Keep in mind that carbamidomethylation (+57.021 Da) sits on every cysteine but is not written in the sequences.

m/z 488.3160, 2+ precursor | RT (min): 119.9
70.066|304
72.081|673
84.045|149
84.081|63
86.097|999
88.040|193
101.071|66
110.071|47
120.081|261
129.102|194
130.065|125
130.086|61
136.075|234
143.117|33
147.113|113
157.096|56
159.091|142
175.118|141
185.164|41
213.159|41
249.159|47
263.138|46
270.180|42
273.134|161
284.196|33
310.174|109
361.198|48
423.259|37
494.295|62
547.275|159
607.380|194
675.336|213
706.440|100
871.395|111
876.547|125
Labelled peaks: imm(V) 72.081, imm(K-NH3) 84.081, imm(L/I) 86.097, a2 129.102, y1-NH3 130.086, imm(Y) 136.075, y1 147.113, b2 157.096, internal LV-CO 185.164, internal LV 213.159, b3 270.180, internal VLA 284.196, y2 310.174, y3 423.259, y4 494.295, y5 607.380, y6 706.440, y8 876.547
Putative peptide: VGLVLALYK (99%)
PTMs: none | Explained intensity: 59% | Bond coverage: 8 of 8 | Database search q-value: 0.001 | Cleavage: one end was not made by the enzyme

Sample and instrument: Digest: trypsin. Instrument = Q Exactive Plus.